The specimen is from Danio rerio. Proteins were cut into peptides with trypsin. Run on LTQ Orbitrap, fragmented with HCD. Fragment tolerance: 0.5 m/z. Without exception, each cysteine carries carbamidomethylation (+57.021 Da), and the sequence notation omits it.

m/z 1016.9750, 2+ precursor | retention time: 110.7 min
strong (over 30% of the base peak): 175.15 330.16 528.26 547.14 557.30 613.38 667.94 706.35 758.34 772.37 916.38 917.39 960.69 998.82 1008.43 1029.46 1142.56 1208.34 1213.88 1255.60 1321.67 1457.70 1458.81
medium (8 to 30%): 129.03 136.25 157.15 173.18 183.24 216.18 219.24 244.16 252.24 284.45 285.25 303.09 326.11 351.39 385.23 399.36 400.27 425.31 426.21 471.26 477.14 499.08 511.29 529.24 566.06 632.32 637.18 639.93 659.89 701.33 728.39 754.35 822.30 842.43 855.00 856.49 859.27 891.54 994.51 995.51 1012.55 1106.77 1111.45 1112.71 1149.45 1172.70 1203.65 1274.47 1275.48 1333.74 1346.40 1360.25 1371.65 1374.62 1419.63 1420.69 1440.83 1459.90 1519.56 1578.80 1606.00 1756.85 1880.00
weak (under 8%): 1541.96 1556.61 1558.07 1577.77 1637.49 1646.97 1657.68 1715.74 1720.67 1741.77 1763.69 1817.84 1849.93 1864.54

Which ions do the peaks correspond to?
y1 +R	175.15
y6	859.27
y7 +G	916.38
y8 +I	1029.46
y9 +I	1142.56
y10 +L	1255.60
y12 +SD	1457.70
y14 +TV	1657.68
y15 +C	1817.84
b2 +TN	216.18
b4 +CT	477.14
y1-H2O	157.15
y5-NH3	728.39
y6-NH3	842.43
precursor-H2O²⁺	1008.43
y7 M+1	917.39
y12 M+1	1458.81

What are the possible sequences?
TNCTVSDLIIGNEYMFR (confidence 0.99)

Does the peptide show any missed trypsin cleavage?
No missed sites.

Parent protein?
Myosin-binding protein C, fast-type (mybpc2b, A0A8M1N4T5), residues 954 to 970.

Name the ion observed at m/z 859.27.
Ion y6 is the peak at m/z 859.27: the last 6 residues (NEYMFR), charge 1+.